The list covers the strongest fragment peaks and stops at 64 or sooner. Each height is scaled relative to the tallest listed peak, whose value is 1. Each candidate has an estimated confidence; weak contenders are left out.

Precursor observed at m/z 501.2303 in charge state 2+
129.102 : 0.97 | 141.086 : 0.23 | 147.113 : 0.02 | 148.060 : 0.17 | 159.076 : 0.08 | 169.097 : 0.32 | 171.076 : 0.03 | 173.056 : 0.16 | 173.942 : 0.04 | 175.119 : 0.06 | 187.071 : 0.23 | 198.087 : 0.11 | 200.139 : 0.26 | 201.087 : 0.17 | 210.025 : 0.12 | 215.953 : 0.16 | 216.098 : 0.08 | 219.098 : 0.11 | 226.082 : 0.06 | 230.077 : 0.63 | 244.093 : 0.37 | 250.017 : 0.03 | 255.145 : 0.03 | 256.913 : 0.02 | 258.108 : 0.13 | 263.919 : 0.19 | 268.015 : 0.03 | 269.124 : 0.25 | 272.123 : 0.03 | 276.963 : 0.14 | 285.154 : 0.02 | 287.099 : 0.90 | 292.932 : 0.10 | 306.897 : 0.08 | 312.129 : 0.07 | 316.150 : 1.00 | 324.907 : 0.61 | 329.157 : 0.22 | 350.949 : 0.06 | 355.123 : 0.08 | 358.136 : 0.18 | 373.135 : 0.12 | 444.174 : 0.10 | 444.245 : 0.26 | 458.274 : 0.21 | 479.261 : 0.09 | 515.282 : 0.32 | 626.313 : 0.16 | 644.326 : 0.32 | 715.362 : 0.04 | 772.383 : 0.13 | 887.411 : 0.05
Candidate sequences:
- [Carbamyl]-ADGAEAKPAE [good]
Formula: C40H64N12O18; Error: -0.1 ppm; Backbone bonds with an ion: 9 of 9; From protein: Myosin-9 (MYH9, P35579)
Ion assignments: [(148.060, "y1"), (169.097, "internal-PA"), (173.056, "internal-DG"), (200.139, "internal-AK"), (201.087, "y2-H2O"), (219.098, "y2"), (230.077, "b2"), (244.093, "internal-DGA"), (258.108, "internal-GAE"), (272.123, "internal-AEA"), (287.099, "b3"), (316.150, "y3"), (358.136, "b4"), (373.135, "internal-DGAE"), (444.245, "y4"), (515.282, "y5"), (626.313, "y6-H2O"), (644.326, "y6"), (715.362, "y7"), (772.383, "y8"), (887.411, "y9")]

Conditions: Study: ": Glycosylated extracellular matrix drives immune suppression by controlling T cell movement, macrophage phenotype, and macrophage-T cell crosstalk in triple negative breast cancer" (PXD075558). The sample analysed here came from Homo sapiens. Protease: trypsin. For these measurements the instrument was Q Exactive.